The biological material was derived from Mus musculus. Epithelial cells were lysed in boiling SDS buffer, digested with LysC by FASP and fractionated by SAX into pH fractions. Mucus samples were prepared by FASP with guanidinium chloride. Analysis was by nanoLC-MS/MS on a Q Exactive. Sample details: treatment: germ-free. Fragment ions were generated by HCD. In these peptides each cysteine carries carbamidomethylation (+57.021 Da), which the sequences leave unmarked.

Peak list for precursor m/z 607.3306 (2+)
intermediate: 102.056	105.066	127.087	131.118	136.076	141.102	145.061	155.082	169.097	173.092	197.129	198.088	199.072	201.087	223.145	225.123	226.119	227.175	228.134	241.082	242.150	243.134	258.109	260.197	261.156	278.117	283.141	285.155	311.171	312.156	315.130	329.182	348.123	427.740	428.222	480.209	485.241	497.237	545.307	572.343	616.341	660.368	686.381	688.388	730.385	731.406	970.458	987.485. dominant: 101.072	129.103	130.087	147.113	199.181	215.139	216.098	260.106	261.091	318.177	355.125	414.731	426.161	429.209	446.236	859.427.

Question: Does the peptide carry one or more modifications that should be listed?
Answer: Modifications to report: none.

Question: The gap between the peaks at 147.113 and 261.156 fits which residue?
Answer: The interval measures 114.043 and matches asparagine (N), residue mass 114.043.

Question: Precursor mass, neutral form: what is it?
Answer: By the relation M = (m/z − 1.00728) × 2, M is 1212.647 Da.

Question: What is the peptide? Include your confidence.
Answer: {"ILQENAVQGNK": "99%"}

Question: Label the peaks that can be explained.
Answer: {"a2": 199.181, "y1-H2O": 129.103, "immonium Q": 101.072, "y1": 147.113, "y3": 318.177, "y4": 446.236, "y4-NH3": 429.209, "y1-NH3": 130.087, "y8": 859.427, "y7": 730.385, "y9-NH3": 970.458, "y9-H2O^2": 485.241, "y5": 545.307, "b2": 227.175, "y9": 987.485, "y6": 616.341, "ENA internal": 315.130, "y2": 261.156, "NAV internal": 285.155, "immonium E": 102.056}